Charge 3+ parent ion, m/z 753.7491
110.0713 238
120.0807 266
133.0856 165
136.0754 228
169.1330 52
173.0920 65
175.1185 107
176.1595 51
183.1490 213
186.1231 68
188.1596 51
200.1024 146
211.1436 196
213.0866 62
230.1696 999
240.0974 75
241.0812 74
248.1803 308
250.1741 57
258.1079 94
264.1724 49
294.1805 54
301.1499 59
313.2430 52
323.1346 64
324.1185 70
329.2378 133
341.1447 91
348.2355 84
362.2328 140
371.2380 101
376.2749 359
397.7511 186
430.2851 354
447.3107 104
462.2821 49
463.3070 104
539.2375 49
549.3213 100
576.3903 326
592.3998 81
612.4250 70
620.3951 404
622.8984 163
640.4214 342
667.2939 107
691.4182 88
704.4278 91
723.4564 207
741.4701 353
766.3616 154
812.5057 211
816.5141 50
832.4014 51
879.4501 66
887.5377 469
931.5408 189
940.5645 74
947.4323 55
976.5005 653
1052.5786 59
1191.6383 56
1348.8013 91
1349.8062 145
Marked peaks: y1+ at 175.1185, y4+ at 539.2375, y5+ at 667.2939, y6+ at 766.3616, y7+ at 879.4501, y8+ at 976.5005, b1+ at 329.2378, b2+ at 430.2851, b4+ at 640.4214, b5+ at 741.4701, b6+ at 812.5057, b7+ at 940.5645, b5-H2O+ at 723.4564, b8-NH3+ at 1052.5786, a4+ at 612.4250, int(TAQ) at 301.1499, imm F at 120.0807, tag ion at 230.1696
Peptide call: [TMT6plex]-VTPLTAQETLPLVQC[Carbamidomethyl]FGR
Probability correct: 0.99
Modified residues: a TMT 6/10/11-plex tag on the N-terminus and carbamidomethylation on C15 | Formula: C98[13C]4H168N25[15N]O29S | Calculated mass: 2258.2296 Da | Precursor mass error: -1.8 ppm | Backbone bonds with an ion: 12 of 17 | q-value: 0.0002 | Measured neutral mass: 2258.225 Da | Residues the ladder does not order: P3-L4, E8-L10, C15-G17

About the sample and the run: Proteins were subjected to digestion with trypsin.